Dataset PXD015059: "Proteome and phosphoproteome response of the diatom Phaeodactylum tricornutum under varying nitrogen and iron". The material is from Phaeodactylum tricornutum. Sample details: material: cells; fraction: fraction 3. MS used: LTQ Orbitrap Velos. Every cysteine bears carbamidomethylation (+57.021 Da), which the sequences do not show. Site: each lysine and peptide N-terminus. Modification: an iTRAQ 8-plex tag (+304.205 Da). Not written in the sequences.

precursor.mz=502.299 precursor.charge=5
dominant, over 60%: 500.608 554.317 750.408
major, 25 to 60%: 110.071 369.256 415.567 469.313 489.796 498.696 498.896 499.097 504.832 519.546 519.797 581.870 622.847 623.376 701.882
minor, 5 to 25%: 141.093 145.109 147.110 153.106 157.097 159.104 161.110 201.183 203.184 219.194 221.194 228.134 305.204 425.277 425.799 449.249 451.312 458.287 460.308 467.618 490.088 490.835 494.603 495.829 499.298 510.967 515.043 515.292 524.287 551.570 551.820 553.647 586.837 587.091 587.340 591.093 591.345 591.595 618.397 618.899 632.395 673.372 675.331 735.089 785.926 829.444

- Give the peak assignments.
  451.312: y1 +K; 425.277: y4 2+ +LER; 489.796: y5 2+ +E; 554.317: y6 2+ +E; 622.847: y7 2+ +H; 415.567: y7 3+; 673.372: y8 2+ +T; 449.249: y8 3+; 701.882: y9 2+ +G; 750.408: y10 2+ +P; 500.608: y10 3+; 785.926: y11 2+ +A; 524.287: y11 3+; 829.444: y12 2+ +S; 369.256: b1 2+ +K; 425.799: b2 2+ +L; 469.313: b3 2+ +S; 504.832: b4 2+ +A; 581.870: b6 2+ +PG; 632.395: b7 2+ +T; 467.618: b8 3+ +H; 553.647: b10 3+ +EE; 591.345: b11 3+ +L; 460.308: b3-H2O 2+; 495.829: b4-H2O 2+; 498.696: prec-H2O 5+; 498.896: prec-NH3 5+; 110.071: immonium H; 499.097: prec-NH3 5+ iso1; 499.298: prec-NH3 5+ iso2

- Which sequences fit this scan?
    KLSAPGTHEELERK (99%)

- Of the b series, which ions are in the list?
  b1, b2, b3, b4, b6, b7, b8, b10 and b11.

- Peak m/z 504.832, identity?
  The m/z 504.832 peak is b4 2+, meaning the first 4 residues (KLSA), charge 2+.

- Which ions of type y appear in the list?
  y1, y4, y5, y6, y7, y8, y9, y10, y11 and y12.